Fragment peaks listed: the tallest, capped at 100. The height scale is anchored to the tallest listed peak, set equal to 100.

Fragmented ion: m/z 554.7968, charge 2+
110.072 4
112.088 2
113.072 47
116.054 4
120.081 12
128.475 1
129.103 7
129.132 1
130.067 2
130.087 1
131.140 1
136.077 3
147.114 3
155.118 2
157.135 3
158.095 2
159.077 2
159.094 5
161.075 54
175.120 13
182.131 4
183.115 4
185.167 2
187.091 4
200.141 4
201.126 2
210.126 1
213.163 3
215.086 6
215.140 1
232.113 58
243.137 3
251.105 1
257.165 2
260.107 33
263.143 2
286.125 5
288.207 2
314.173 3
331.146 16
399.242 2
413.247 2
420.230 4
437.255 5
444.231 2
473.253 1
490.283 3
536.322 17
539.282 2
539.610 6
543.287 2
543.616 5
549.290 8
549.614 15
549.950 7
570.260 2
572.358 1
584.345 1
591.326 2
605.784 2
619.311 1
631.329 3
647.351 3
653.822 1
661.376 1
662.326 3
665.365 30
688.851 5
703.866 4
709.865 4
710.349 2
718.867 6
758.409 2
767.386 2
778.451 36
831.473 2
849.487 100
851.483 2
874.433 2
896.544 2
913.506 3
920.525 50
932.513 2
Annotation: 849.487 (y7), 232.113 (a2), 161.075 (a1), 920.525 (y8), 778.451 (y6), 260.107 (b2), 665.365 (y5), 536.322 (y4), 331.146 (b3), 175.120 (y1), 437.255 (y3), 420.230 (y3-NH3), 136.077 (imm. Y), 647.351 (y5-H2O), 314.173 (int. ALE), 243.137 (int. LE), 257.165 (y2-NH3), 444.231 (b4), 158.095 (y1-NH3), 831.473 (y7-H2O), 263.143 (int. VY), 112.088 (imm. R-NH3), 215.140 (int. LE-CO)
Candidates:
* [+57.0215]-MAALEVYVR	85%
Modified residues: carbamidomethylation on the N-terminus
Formula: C49H81N13O14S
Calculated monoisotopic mass: 1107.5747 Da
Bond coverage: 7 of 8
Measured neutral mass: 1107.579 Da
Order taken from the database: Y7-V8

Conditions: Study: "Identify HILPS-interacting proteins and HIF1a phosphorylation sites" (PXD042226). Taxon: Homo sapiens. Sample conditions: material: RNA pull-down eluate; treatment: bait: biotinylated sense HILPS RNA. The enzyme used for digestion was trypsin. The measurements used Q Exactive as the mass spectrometer and HCD for fragmentation.